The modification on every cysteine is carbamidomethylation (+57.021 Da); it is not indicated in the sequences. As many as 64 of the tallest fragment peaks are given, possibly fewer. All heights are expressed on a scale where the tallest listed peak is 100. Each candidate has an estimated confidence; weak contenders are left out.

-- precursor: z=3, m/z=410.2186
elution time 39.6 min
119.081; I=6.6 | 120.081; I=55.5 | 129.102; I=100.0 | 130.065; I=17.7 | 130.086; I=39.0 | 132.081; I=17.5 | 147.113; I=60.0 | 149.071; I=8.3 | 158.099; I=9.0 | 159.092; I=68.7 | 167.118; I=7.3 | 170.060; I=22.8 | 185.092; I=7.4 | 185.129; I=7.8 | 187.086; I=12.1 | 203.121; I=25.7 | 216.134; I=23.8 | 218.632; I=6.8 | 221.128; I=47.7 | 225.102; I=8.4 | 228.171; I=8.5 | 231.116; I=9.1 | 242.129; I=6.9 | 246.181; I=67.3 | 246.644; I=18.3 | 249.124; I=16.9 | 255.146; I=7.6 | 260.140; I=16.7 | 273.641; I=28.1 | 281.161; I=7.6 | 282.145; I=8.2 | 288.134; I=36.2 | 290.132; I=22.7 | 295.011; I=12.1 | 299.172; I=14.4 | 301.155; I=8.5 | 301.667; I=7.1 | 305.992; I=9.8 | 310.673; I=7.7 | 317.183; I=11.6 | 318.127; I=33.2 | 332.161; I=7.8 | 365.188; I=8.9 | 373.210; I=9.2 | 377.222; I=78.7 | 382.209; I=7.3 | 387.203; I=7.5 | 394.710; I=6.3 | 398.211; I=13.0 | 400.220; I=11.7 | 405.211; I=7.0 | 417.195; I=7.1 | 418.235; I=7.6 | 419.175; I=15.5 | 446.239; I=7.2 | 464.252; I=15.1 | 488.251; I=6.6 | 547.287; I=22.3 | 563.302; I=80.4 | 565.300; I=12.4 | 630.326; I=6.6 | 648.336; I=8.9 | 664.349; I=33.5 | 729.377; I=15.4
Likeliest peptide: SKTFTTWMVK (confidence 99%)
Mods: none
Chemical formula: C57H89N13O15S
Calculated mass: 1227.6322 Da
Precursor mass error: +1.5 ppm
Explained intensity: 69%
Backbone bonds with an ion: 8 of 9
Source protein: Interleukin-6 receptor subunit alpha (IL6R, P08887)
Precursor neutral mass: 1227.634 Da
Peaks accounted for: 120.081: Imm-F, 129.102: y1-H2O, 130.086: y1-NH3, 147.113: y1, 203.121: int MV-CO, 216.134: b2, 221.128: int TF-CO, 228.171: y2-H2O, 231.116: int MV, 246.181: y2, 249.124: int TF, 260.140: int TW-CO, 273.641: y4-NH3^2+, 288.134: int TW, 290.132: int WM-CO, 299.172: b3-H2O, 317.183: b3, 318.127: int WM, 377.222: y3, 417.195: int WMV, 419.175: int TWM, 446.239: b4-H2O, 464.252: b4, 547.287: b5-H2O, 563.302: y4, 565.300: b5, 648.336: b6-H2O, 664.349: y5

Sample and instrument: The biological source of the sample is Homo sapiens. The enzyme used for digestion was trypsin. MS/MS fragmentation: HCD.